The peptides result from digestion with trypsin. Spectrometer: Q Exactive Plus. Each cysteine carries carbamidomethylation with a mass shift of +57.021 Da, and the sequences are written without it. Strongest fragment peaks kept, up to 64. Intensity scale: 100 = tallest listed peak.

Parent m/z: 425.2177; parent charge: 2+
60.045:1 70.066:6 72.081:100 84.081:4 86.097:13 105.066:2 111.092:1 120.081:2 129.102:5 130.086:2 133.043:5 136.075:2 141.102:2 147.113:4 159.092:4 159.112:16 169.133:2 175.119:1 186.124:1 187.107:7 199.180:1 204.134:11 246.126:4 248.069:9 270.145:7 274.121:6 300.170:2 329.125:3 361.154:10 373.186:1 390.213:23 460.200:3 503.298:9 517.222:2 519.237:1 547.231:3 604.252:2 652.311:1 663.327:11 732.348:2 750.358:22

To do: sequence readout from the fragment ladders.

The precursor appears at m/z 425.2177 with charge 2+; its neutral mass is 848.421 Da.

y series read C-terminus first; origin at water plus a proton (19.018):
y1 147.113: +128.095 = K
y2 204.134: +57.021 = G
y3 390.213: +186.079 = W
y4 503.298: +113.085 = L/I
y5 663.327: +160.029 = C(+57.02)
y6 750.358: +87.031 = S
From the last y ion up to MH+: 99.07 = V

It matches VSCLWGK, which is 848.421 Da by calculation. The steps do not tell L from I, so the letters chosen there are not shown by the ladders.

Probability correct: 0.99
Fragment matches: 147.113 [y1+], 204.134 [y2+], 390.213 [y3+], 503.298 [y4+], 663.327 [y5+], 750.358 [y6+], 187.107 [b2+], 129.102 [y1-H2O+], 130.086 [y1-NH3+], 186.124 [y2-H2O+], 373.186 [y3-NH3+], 732.348 [y6-H2O+], 329.125 [b3-H2O+], 159.112 [a2+], 246.126 [internal-CL-CO], 248.069 [internal-SC], 274.121 [internal-CL], 300.170 [internal-LW], 361.154 [internal-SCL], 460.200 [internal-CLW], 517.222 [internal-CLWG], 547.231 [internal-SCLW], 60.045 [immonium S], 72.081 [immonium V], 84.081 [immonium K-NH3], 86.097 [immonium L/I], 133.043 [immonium C(cam)], 159.092 [immonium W]